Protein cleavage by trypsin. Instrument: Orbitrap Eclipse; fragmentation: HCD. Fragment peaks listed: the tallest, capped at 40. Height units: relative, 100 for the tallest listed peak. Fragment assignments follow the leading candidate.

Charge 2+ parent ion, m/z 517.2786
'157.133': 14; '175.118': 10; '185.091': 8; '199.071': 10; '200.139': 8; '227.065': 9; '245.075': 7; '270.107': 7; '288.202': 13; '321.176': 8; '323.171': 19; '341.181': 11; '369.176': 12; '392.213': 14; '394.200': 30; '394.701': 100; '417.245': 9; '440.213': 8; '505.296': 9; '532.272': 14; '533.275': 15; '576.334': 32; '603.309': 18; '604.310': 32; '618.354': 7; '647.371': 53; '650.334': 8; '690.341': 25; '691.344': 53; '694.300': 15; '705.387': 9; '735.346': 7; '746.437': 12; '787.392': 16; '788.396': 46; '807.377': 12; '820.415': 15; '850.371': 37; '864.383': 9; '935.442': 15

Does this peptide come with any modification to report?
No, none to report.

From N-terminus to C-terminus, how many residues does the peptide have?
A total of 11 residues.

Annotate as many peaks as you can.
321.18 [y3 +SSK], 392.21 [y4 +A], 505.30 [y5 +I], 576.33 [y6 +A], 647.37 [y7 +A], 746.44 [y8 +V], 270.11 [b3-H2O], 369.18 [b4-H2O], 440.21 [b5-H2O]

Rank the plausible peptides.
EGTVAAIASSK
Reliability: high
Alternatives: none close
Likely interfering peptide: VDDSTLASAR, charge 2, m/z 517.76; its peaks: 175.12 [y1], 618.35 [y6], 705.39 [y7], 820.42 [y8], 935.44 [y9]